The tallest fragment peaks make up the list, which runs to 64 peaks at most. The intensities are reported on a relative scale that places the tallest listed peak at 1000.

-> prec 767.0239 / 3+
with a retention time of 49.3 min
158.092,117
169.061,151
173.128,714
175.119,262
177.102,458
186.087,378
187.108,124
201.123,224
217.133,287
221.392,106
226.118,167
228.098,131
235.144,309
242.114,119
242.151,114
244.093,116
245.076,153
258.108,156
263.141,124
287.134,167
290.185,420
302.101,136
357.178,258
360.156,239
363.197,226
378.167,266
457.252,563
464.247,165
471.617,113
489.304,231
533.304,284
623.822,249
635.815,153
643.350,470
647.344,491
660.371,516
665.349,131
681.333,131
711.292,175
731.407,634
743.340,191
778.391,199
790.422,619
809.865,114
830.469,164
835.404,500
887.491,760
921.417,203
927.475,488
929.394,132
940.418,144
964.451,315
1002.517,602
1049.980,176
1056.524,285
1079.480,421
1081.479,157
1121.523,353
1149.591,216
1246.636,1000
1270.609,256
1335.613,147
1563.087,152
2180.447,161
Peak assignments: 175.12 -> y1 +R; 363.20 -> y3 +ST; 533.30 -> y5 +GL; 647.34 -> y6 +N; 778.39 -> y7 +M; 835.40 -> y8 +G; 964.45 -> y9 +E; 1079.48 -> y10 +D; 921.42 -> y17++; 1049.98 -> y19++ +QE; 201.12 -> b2 +SI; 1121.52 -> b10; 1335.61 -> b12 +VD; 158.09 -> y1-NH3; 173.13 -> a2
Top candidate: SIQEYRDTAGVDEGMNGLSTR
Match confidence: very strong
Modifications: none; Calculated mass: 2298.0546 Da; Precursor error: -2.1 ppm; Intensity explained: 26%; Backbone bonds with an ion: 11 of 20; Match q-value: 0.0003

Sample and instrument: Digestion of the proteins employed trypsin. Spectra were acquired by HCD fragmentation; the instrument was Q Exactive.